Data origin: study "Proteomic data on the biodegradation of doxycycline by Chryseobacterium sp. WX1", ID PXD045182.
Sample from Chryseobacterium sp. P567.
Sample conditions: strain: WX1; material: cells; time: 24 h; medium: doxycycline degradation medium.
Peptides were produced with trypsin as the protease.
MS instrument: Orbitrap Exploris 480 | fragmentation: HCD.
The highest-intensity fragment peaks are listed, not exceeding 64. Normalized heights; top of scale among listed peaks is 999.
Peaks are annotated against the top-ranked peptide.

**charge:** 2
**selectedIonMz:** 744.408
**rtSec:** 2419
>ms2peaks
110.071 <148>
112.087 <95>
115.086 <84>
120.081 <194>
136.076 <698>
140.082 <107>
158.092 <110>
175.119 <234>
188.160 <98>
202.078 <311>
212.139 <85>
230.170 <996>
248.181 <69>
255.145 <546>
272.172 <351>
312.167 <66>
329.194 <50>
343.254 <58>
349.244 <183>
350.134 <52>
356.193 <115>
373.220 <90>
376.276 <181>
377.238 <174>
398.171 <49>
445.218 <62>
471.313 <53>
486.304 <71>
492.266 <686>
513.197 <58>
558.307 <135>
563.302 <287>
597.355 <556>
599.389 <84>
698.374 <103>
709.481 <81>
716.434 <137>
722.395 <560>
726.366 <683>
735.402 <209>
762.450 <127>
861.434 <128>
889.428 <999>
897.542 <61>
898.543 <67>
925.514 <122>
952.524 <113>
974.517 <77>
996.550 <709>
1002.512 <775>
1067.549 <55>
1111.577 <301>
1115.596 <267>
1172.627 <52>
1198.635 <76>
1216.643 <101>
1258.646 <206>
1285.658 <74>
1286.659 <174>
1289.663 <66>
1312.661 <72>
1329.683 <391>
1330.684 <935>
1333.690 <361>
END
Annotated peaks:
175.119	y1 +R
272.172	y2 +P
373.220	y3 +T
486.304	y4 +L
599.389	y5 +L
762.450	y6 +Y
925.514	y7 +Y
996.550	y8 +A
1111.577	y9 +D
377.238	b1 +[+229.1629]-F
492.266	b2 +D
563.302	b3 +A
726.366	b4 +Y
889.428	b5 +Y
1002.512	b6 +L
1115.596	b7 +L
1216.643	b8 +T
158.092	y1-NH3
255.145	y2-NH3
356.193	y3-NH3
1198.635	b8-H2O
349.244	a1
698.374	a4
861.434	a5
974.517	a6
735.402	parent-H2O²⁺
350.134	internal DAY
398.171	internal AYY
513.197	internal DAYY
112.087	Imm-R-NH3
120.081	Imm-F
136.076	Imm-Y
230.170	intact tag
Putative peptide: [+229.1629]-FDAYYLLTPR
Est. probability: 99%
Lower-ranked matches: none
Mods: a TMT 6/10/11-plex tag on the N-terminus; Chemical formula: C69[13C]4H107N14[15N]O18; Monoisotopic mass: 1486.8023 Da; Intensity explained: 64%; Cleavages seen: 9 of 9; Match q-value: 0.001; Order taken from the database: none